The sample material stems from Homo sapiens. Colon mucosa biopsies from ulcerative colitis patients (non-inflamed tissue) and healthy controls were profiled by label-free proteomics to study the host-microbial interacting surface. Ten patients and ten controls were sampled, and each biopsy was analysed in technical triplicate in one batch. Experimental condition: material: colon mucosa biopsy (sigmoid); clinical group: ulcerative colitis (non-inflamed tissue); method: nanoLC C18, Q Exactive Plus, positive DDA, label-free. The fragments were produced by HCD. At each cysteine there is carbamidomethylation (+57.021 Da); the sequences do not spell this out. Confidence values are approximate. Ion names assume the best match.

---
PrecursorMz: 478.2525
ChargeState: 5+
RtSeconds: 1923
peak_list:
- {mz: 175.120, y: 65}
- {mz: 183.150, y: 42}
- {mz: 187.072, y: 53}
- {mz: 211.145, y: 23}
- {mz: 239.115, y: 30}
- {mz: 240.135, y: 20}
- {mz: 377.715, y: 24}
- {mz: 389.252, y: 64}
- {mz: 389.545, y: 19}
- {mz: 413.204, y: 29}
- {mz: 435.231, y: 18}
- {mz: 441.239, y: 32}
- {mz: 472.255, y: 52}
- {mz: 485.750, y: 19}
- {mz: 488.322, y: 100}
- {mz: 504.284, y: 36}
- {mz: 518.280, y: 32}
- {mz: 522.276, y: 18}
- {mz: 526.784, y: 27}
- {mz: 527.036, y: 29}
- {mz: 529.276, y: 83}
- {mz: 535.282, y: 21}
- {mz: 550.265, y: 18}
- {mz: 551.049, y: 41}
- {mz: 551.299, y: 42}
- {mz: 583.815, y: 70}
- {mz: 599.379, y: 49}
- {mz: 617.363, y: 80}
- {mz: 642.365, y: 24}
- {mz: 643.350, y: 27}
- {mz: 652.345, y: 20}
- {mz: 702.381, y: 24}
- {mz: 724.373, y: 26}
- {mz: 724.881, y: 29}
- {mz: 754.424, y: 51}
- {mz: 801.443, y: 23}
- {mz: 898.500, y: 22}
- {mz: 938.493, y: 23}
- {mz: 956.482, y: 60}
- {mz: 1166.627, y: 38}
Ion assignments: 175.120 y1 +R; 389.252 y3 +TL; 488.322 y4 +V; 617.363 y5 +E; 754.424 y6 +H; 377.715 y6^2; 435.231 y7^2 +D; 956.482 y8 +S; 535.282 y9^2 +I; 1166.627 y10 +P; 583.815 y10^2; 389.545 y10^3; 652.345 y11^2 +H; 187.072 b2 +AD; 183.150 int PI-CO; 211.145 int PI; 239.115 int TH; 413.204 int PISD; 550.265 int PISDH
Best hit: ADPPKTHVTHHPISDHEVTLR [high]
Modifications: none; Elemental formula: C104H163N33O32; Error: +5.0 ppm; Intensity explained: 55%; Precursor neutral mass: 2386.226 Da; Order not fixed by the main ion series: A1-D2, P3-H10, T19-L20